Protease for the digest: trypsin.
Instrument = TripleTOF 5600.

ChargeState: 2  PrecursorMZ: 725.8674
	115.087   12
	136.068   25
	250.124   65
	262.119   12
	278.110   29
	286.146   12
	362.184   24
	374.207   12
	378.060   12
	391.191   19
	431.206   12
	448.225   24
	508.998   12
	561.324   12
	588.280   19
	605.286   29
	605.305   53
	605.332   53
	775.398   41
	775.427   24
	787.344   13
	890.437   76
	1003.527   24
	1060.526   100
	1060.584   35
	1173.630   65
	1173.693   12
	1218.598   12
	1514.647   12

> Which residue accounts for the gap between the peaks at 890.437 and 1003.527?
Between the peaks lies a gap of 113.090, matching leucine or isoleucine (L/I), for which the residue mass is 113.084.

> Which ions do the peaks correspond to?
605.305: y5 | 775.398: y7 | 890.437: y8 | 1003.527: y9 | 1060.526: y10 | 1173.630: y11 | 278.110: b2 | 391.191: b3 | 448.225: b4 | 362.184: y3-NH3 | 588.280: y5-NH3

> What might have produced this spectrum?
NYLGIDGIPEFGR, 0.99

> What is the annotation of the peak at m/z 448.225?
The ion b4 accounts for m/z 448.225: the first 4 residues (NYLG), charge 1+.